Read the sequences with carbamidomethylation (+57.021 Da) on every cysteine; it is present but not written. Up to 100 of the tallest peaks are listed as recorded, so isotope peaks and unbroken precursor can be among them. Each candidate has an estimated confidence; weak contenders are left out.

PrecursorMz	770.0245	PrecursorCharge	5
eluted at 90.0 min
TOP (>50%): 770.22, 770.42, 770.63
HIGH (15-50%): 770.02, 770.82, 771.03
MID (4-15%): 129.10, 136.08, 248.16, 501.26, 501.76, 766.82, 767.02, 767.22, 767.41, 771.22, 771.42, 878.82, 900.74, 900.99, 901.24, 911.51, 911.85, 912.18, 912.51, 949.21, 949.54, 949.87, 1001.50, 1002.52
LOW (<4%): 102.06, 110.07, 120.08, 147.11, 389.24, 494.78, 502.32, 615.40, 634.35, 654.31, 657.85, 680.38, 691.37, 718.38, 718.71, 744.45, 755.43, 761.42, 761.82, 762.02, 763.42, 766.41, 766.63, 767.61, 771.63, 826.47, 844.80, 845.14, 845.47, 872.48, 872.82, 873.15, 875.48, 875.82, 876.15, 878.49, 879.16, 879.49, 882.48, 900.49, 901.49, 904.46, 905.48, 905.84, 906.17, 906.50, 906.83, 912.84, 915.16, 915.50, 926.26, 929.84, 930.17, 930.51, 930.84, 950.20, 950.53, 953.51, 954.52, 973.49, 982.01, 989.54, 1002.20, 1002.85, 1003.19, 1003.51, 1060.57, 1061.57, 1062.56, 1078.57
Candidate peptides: {"RVALVTFNSAAHNKPSLIRDLLDTVLPHLYNETK": 0.90}
Modified residues: none
Calculated monoisotopic mass: 3845.0952 Da
Mass error: -2.4 ppm
Intensity explained: 67%
Backbone bonds with an ion: 13 of 33
Source protein: Cullin-associated NEDD8-dissociated protein 1 (CAND1, Q86VP6)
Taxon: Homo sapiens
Peak identities: 102.06 E immonium, 110.07 H immonium, 120.08 b2-NH3++, 129.10 y1-H2O, 136.08 Y immonium, 147.11 y1, 248.16 y2, 494.78 b9++, 501.26 y8++, 501.76 y8++ iso1, 634.35 b12++, 654.31 y5, 657.85 y11++, 691.37 b13++, 755.43 b14++, 766.41 parent-H2O^5, 766.63 parent-NH3^5, 770.02 parent^5, 770.22 parent^5 iso1, 770.42 parent^5 iso2, 770.63 parent^5 iso3, 844.80 b23+++, 845.14 b23+++ iso1, 845.47 b23+++ iso2, 878.49 b24+++, 878.82 b24+++ iso1, 879.16 b24+++ iso2, 879.49 b24+++ iso3, 904.46 y7, 911.51 b25+++, 911.85 b25+++ iso1, 912.18 b25+++ iso2, 912.51 b25+++ iso3, 929.84 y24+++, 930.17 y24+++ iso1, 930.51 y24+++ iso2, 930.84 y24+++ iso3, 949.21 b26+++, 949.54 b26+++ iso1, 949.87 b26+++ iso2, 950.20 b26+++ iso3, 953.51 y25+++, 1001.50 y8
Likely also present: AKLTISPDYAYGATGHPGIIPPHATLVFDVELLKLE, 5+, precursor 770.22. Ions: 389.24 y3, 502.32 y4, 615.40 y5, 744.45 y6, 826.47 b8, 1060.57 b10

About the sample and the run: The sample was taken from Homo sapiens. Recorded for this sample: extract: K-GG peptide immunoprecipitation; dose: 15 mg protein input. Enzyme: trypsin. The fragments were produced by HCD.